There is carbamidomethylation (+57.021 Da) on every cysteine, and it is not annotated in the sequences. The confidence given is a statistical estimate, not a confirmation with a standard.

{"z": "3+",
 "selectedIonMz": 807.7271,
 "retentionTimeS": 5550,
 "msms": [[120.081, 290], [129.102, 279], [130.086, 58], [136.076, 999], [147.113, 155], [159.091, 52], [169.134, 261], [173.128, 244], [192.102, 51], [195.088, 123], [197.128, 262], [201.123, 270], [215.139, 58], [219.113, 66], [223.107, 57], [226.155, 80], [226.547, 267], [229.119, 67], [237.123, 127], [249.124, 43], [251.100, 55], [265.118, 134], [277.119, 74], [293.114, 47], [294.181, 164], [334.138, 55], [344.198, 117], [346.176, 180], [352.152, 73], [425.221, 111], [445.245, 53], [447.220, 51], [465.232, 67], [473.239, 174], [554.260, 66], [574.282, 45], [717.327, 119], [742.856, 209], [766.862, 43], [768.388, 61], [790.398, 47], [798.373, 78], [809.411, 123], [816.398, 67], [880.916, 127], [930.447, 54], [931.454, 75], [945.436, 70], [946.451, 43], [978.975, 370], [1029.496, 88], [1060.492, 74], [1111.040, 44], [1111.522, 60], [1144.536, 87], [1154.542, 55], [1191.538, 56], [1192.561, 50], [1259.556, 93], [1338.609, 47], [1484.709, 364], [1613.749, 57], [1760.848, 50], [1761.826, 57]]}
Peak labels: 136.076: imm Y; 978.975: y16++; 1484.709: y12; 120.081: imm F; 129.102: y1-H2O; 201.123: b2; 197.128: internal PV; 169.134: internal PV-CO; 173.128: a2; 742.856: y12++; 346.176: b3-H2O; 473.239: internal PVFE; 294.181: y2; 147.113: y1; 265.118: internal YT; 237.123: internal YT-CO; 880.916: y14++; 717.327: y5; 344.198: internal PVF; 425.221: y3; 1259.556: y10; 1029.496: y17++; 1144.536: y9; 226.155: internal PK; 277.119: internal FE; 352.152: internal SYT; 945.436: y7; 465.232: b4; 229.119: internal EV; 816.398: y6; 554.260: y4; 130.086: y1-NH3; 1613.749: y13; 223.107: internal SY-CO; 334.138: internal SYT-H2O; 1154.542: y19++; 251.100: internal SY; 930.447: y15++; 445.245: internal TPVF; 447.220: b4-H2O; 293.114: internal YE; 1111.040: y18++; 249.124: internal FE-CO
What it could be:
#1 LSYTPVFEPKDAQEVYEMFK	99%
Precursor mass error: -0.6 ppm
Cleavages seen: 17 of 19
Source protein: Indolepyruvate oxidoreductase subunit IorA (Ferpe_0303, H9UAA1)
Taxon: Fervidobacterium pennivorans
Observed mass: 2420.159 Da

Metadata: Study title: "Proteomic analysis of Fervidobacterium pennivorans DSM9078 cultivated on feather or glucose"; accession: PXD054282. Source species: Fervidobacterium pennivorans DSM 9078. Proteolytic enzyme: trypsin. The mass spectrometer was Orbitrap Exploris 480.